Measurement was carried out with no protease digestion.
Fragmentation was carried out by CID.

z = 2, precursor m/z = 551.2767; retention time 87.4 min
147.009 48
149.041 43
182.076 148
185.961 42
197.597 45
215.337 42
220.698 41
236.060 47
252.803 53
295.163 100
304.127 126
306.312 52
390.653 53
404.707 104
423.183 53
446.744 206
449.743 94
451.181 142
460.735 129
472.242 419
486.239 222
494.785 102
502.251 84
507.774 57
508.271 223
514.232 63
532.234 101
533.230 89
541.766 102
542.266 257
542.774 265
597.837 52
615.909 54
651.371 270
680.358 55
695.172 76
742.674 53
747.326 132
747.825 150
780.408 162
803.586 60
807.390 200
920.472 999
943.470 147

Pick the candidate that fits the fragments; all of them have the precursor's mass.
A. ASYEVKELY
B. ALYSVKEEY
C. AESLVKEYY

A, peptide ASYEVKELY.

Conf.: 99%
Peak identities:
* 295.163 = y2
* 304.127 = b3-H2O
* 451.181 = b4
* 460.735 = b8^2+
* 472.242 = y7^2+
* 532.234 = b5-H2O
* 542.266 = precursor-H2O^2+
* 542.774 = precursor-NH3^2+
* 651.371 = y5
* 780.408 = y6
* 807.390 = b7
* 920.472 = b8
* 943.470 = y7